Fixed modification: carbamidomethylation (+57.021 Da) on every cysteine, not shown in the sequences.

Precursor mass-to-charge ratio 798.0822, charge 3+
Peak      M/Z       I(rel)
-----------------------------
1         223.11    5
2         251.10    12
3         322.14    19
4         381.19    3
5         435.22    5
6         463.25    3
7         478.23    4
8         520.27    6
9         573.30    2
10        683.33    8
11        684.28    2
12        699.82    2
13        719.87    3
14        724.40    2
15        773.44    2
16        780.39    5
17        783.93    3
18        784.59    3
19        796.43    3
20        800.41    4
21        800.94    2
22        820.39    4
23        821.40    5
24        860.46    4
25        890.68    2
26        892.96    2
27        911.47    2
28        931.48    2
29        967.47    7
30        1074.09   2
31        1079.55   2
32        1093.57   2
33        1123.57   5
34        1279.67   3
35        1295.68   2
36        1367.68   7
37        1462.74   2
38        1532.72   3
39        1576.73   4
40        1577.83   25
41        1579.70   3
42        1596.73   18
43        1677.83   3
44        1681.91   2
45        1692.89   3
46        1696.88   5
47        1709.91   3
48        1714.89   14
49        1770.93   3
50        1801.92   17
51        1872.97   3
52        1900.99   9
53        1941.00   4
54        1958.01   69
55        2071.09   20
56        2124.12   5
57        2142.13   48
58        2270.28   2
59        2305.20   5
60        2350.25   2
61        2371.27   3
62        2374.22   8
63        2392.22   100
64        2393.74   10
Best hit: SYAIGVSHPLSISIFHYGTSQK (confidence 99%)
Modified residues: none | Formula: C110H166N28O32 | Theoretical neutral mass: 2391.2223 Da | Precursor mass error: +1.0 ppm | Share of listed intensity explained: 76% | Backbone bonds with an ion: 15 of 21 | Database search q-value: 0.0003 | Species: Mus musculus | Order not shown by the fragments: P9-L10, S11-I14, T19-Q21
What each peak is: a_2 at 223.11, b_2 at 251.10, b_3 at 322.14, internal GVSH at 381.19, b_4 at 435.22, y_4 at 463.25, y_5 at 520.27, b_6-18 at 573.30, y_6 at 683.33, y_7 at 820.39, y_8 at 967.47, b_21(2+) at 1123.57, y_12 at 1367.68, y_14 at 1577.83, a_16 at 1681.91, y_15-18 at 1696.88, b_16 at 1709.91, y_15 at 1714.89, y_16 at 1801.92, b_17 at 1872.97, y_17 at 1900.99, y_18-17 at 1941.00, y_18 at 1958.01, y_19 at 2071.09, y_20-18 at 2124.12, y_20 at 2142.13, y_21 at 2305.20, prec at 2392.22

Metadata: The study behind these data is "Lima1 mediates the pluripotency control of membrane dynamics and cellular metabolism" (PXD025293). The sample is from Mus musculus. Experimental condition: treatment: proximity-dependent biotinylation of Lima1 interactors; extract: anti-biotin antibody enrichment of biotinylated peptides. Enzyme: trypsin. Recorded on timsTOF Pro. Note that fragments of known charge are reported as if singly charged.